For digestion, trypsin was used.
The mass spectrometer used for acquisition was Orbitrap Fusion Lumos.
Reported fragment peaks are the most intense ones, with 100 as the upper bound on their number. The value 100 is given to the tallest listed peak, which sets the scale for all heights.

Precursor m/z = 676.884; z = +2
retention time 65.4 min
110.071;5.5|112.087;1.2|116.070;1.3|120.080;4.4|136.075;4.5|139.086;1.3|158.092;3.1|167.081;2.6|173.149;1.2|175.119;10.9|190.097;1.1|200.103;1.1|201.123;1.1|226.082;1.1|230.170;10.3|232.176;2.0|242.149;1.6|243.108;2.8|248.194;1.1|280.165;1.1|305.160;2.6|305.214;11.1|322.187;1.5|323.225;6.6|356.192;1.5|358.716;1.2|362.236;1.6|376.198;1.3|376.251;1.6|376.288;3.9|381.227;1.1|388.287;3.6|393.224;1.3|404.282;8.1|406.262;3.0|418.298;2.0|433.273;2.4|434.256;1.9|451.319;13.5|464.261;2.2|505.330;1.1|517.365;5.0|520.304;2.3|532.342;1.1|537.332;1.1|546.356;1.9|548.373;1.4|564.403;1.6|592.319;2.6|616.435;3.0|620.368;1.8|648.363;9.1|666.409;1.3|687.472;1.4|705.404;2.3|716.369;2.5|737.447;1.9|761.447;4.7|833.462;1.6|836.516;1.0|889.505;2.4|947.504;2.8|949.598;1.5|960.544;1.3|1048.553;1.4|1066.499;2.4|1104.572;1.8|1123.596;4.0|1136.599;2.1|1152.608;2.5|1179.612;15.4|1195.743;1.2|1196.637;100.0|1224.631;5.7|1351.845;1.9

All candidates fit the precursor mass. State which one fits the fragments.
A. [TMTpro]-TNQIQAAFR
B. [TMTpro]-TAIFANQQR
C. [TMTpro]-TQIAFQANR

[TMTpro]-TNQIQAAFR, option A. Matched b and y fragment ions: 14 for A, 4 for B and 3 for C.

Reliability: confident, 99%
Annotated peaks: 305.214 (intact tag), 175.119 (y1), 648.363 (b3), 761.447 (b4), 120.080 (Imm-F), 158.092 (y1-NH3), 406.262 (b1), 947.504 (y8), 592.319 (y5), 305.160 (y2-NH3), 889.505 (b5), 520.304 (b2), 705.404 (y6), 464.261 (y4), 620.368 (a3), 833.462 (y7), 322.187 (y2), 960.544 (b6), 376.198 (y3-NH3), 393.224 (y3), 112.087 (Imm-R-NH3)